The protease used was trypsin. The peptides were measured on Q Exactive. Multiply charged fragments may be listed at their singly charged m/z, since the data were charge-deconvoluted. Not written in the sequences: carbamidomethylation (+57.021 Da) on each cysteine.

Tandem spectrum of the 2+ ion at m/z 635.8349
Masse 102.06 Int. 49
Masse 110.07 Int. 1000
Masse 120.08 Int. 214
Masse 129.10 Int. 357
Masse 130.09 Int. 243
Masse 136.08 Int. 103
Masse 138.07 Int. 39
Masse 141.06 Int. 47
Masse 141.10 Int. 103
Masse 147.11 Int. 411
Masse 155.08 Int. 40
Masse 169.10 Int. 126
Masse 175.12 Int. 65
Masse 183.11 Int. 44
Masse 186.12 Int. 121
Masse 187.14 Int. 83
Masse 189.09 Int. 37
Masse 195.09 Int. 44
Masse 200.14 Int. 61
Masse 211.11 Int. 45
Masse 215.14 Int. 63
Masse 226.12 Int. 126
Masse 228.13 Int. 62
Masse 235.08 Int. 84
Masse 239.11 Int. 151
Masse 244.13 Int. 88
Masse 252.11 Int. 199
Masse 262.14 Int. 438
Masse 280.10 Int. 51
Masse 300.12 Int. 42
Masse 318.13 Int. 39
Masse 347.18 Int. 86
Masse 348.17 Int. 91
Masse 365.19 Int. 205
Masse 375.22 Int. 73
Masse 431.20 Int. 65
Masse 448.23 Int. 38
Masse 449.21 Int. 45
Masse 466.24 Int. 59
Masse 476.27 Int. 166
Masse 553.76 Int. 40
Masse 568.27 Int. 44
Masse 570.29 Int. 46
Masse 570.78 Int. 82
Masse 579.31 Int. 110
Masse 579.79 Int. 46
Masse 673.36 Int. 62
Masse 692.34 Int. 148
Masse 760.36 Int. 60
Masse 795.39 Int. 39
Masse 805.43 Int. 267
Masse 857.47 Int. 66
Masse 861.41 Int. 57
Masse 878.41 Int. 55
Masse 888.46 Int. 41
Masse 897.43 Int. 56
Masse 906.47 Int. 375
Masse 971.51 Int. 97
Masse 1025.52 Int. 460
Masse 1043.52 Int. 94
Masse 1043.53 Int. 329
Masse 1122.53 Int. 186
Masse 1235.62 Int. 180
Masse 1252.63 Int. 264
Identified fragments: 147.11 = y1 +K; 262.14 = y2 +D; 375.22 = y3 +L; 476.27 = y4 +T; 692.34 = y6 +TD; 805.43 = y7 +L; 906.47 = y8 +T; 1043.53 = y9 +H; 228.13 = b2 +IN; 365.19 = b3 +H; 466.24 = b4 +T; 795.39 = b7 +LTD; 129.10 = y1-H2O; 130.09 = y1-NH3; 244.13 = y2-H2O; 888.46 = y8-H2O; 1025.52 = y9-H2O; 570.29 = y10-H2O(2+); 570.78 = y10-NH3(2+); 211.11 = b2-NH3; 347.18 = b3-H2O; 348.17 = b3-NH3; 448.23 = b4-H2O; 449.21 = b4-NH3; 200.14 = a2; 187.14 = int. TL-CO; 215.14 = int. TL; 239.11 = int. HT; 252.11 = int. NH; 300.12 = int. TDT-H2O; 318.13 = int. TDT; 110.07 = immonium H
Best candidate: INHTLTDTLDK - very strong
PTMs: none | Precursor error: -1.0 ppm | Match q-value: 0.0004 | Precursor neutral mass: 1269.655 Da | Residues the ladder does not order: I1-N2, T6-D7